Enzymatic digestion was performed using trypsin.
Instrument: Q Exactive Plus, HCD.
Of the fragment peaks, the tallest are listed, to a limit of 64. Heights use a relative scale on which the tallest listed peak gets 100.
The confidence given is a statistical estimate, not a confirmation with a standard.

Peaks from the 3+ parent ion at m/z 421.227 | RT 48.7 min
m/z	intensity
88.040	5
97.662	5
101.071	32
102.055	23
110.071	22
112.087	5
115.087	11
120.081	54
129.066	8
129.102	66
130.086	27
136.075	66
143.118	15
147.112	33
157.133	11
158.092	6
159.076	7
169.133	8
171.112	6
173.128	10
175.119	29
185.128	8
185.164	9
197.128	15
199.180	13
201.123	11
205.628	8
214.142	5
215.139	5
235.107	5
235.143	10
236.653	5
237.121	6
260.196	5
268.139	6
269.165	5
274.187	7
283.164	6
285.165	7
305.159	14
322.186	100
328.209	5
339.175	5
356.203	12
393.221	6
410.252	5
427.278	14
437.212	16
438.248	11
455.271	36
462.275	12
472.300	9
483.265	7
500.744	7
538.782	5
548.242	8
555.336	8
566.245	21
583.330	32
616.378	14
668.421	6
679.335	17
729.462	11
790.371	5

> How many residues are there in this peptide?
Its length is 10 residues.

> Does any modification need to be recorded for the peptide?
No modification to report.

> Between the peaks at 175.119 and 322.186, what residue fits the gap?
Gap: 147.067 | Match: phenylalanine (F) | Residue mass: 147.068

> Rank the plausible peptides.
QRAVQIEDFR
Est. probability: 99%

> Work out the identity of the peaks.
y2 322.186, imm F 120.081, b4 455.271, b5 583.330, a1 101.071, y1 175.119, imm E 102.055, y5 679.335, y3 437.212, internal AV-CO 143.118, y2-NH3 305.159, a4 427.278, b3 356.203, b4-NH3 438.248, y4-H2O 548.242, a5 555.336, b2 285.165, b2-NH3 268.139, b5-H2O++ 283.164, internal AV 171.112, y1-NH3 158.092, imm R-NH3 112.087, b3-NH3 339.175, y6-NH3 790.371, imm D 88.040, a3 328.209

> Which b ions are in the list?
b2, b3, b4 and b5.

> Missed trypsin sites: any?
The number of missed sites is 1: after R2.

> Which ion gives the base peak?
Peak at m/z 322.186, assigned y2: the last 2 residues (FR), charge 1+.

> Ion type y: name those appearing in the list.
y1, y2, y3 and y5.